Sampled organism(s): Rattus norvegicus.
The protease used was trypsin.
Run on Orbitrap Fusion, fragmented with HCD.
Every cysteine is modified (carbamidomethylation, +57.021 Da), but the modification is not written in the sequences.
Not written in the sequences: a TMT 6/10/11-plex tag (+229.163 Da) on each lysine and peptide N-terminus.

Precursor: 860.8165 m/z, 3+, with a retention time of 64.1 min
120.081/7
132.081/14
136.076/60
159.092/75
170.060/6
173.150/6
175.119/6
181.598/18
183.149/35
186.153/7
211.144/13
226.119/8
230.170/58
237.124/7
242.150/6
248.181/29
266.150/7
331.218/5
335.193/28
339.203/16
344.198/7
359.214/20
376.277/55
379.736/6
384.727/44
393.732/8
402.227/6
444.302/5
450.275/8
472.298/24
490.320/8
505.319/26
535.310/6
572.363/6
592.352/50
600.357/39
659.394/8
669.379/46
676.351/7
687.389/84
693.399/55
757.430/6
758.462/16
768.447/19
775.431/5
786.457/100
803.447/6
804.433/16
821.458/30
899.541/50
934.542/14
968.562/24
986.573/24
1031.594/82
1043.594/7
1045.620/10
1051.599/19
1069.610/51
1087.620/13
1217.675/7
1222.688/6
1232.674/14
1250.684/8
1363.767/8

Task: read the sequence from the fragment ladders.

The neutral mass of the precursor (m/z 860.8165, 3+) is 2579.428 Da.

With water plus a proton (19.018) as the starting point, the y ladder from the C-terminus reads:
y1 376.277: +357.259 = K(+229.16)
y2 505.319: +129.042 = E
y3 592.352: +87.033 = S
y4 693.399: +101.047 = T
y5 821.458: +128.059 = Q
y6 934.542: +113.084 = L/I
y7 1031.594: +97.052 = P
y8 1217.675: +186.081 = W
Step from the last y ion to MH+: 1362.76 = a gap, not read here

The b-ion series, read from the N-terminus, with a start of 1.007 (one proton):
b1 359.214: +358.207 = E with the terminal +229.16
b2 472.298: +113.084 = L/I
b3 600.357: +128.059 = Q
b4 687.389: +87.032 = S
b5 786.457: +99.068 = V
b6 899.541: +113.084 = L/I
b7 986.573: +87.032 = S
b8 1087.620: +101.047 = T
b9 1250.684: +163.064 = Y
b10 1363.767: +113.083 = L/I

The spectrum matches ELQSVLSTYLWPLQTSEK, whose calculated mass is 2579.425 Da. These steps cannot tell L from I.

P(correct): 99%
Peak identities:
Y immonium 136.076
W immonium 159.092
internal PL-CO 183.149
internal PL 211.144
cleaved tag 230.170
internal LQ 242.150
a1 331.218
internal PLQ 339.203
b1 359.214
y1 376.277
y5-H2O(2+) 402.227
a2 444.302
b2 472.298
y2 505.319
a3 572.363
y3 592.352
b3 600.357
a4 659.394
b4-H2O 669.379
b4 687.389
y4 693.399
a5 758.462
b5-H2O 768.447
b5 786.457
y5-H2O 803.447
y5-NH3 804.433
y5 821.458
b6 899.541
y6 934.542
b7-H2O 968.562
b7 986.573
y7 1031.594
b8-H2O 1069.610
b8 1087.620
y8 1217.675
a9 1222.688
b9-H2O 1232.674
b9 1250.684
b10 1363.767